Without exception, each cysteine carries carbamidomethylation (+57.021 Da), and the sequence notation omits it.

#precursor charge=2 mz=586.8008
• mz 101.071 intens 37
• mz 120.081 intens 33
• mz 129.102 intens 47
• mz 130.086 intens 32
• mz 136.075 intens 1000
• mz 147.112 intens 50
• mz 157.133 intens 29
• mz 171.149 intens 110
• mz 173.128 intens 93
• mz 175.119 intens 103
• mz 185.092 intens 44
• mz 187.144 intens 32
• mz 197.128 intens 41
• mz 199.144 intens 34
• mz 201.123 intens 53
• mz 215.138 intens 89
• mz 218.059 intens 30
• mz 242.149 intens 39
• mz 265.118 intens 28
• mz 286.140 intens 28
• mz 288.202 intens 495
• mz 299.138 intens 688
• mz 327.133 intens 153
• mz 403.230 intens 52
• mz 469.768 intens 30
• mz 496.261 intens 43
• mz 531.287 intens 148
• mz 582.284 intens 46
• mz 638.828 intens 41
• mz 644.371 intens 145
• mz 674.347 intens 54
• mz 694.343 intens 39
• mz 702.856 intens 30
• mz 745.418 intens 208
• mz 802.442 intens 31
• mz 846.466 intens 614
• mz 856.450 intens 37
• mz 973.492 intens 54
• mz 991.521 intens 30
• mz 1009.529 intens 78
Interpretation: YYTTIQDLR
P(correct): 99%
PTMs: none | Mass error: -0.2 ppm | Intensity explained: 81% | From protein: Keratin, type I cytoskeletal 19 (KRT19, P08727) | Taxon: Homo sapiens | Observed mass: 1171.587 Da
Assignments:
ion	m/z
y1	175.119
y2	288.202
y3	403.230
y4	531.287
y5	644.371
y6	745.418
y7	846.466
y8	1009.529
b2	327.133
y8-H2O	991.521
y8-H2O++	496.261
a2	299.138
internal TI-CO	187.144
internal TI-H2O	197.128
internal TI	215.138
internal IQ	242.149
internal YT	265.118
imm Q	101.071
imm Y	136.075

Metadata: Species of origin: Homo sapiens. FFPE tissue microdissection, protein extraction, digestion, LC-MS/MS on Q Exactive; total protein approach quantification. Sample conditions: material: colorectal tissue, microdissected cells (FFPE); clinical group: normal mucosa. The spectra were recorded with HCD fragmentation.